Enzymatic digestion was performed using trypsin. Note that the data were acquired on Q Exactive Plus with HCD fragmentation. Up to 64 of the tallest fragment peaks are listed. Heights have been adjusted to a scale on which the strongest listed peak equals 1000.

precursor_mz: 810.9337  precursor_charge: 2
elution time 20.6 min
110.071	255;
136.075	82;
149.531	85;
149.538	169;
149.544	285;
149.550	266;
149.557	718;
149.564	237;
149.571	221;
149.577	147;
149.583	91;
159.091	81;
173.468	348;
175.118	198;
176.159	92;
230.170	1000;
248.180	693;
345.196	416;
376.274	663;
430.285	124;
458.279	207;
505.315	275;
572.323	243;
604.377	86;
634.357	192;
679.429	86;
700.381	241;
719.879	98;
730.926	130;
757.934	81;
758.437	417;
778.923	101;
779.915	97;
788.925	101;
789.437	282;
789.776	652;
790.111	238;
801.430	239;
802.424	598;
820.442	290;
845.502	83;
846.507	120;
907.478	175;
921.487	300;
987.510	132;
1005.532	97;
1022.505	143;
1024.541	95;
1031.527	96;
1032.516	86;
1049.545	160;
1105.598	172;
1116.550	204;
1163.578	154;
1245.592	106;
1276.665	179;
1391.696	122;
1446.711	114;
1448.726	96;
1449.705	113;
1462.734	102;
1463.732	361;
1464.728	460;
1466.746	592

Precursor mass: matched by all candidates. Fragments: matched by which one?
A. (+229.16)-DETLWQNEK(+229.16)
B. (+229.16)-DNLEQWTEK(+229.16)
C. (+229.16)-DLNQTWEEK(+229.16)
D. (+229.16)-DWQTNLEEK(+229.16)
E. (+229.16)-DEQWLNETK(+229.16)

(+229.16)-DLNQTWEEK(+229.16), choice C. Compare the matched b and y ions: 6 for A, 8 for B, 16 for C, 8 for D and 4 for E.

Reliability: 99%
Peak assignments: 376.274 y1, 505.315 y2, 634.357 y3, 820.442 y4, 921.487 y5, 1049.545 y6, 1163.578 y7, 1276.665 y8, 345.196 b1, 458.279 b2, 572.323 b3, 700.381 b4, 801.430 b5, 987.510 b6, 1116.550 b7, 1245.592 b8, 1031.527 y6-H2O, 1032.516 y6-NH3, 430.285 a2, 802.424 parent-NH3^2+, 159.091 Imm-W, 230.170 cleaved tag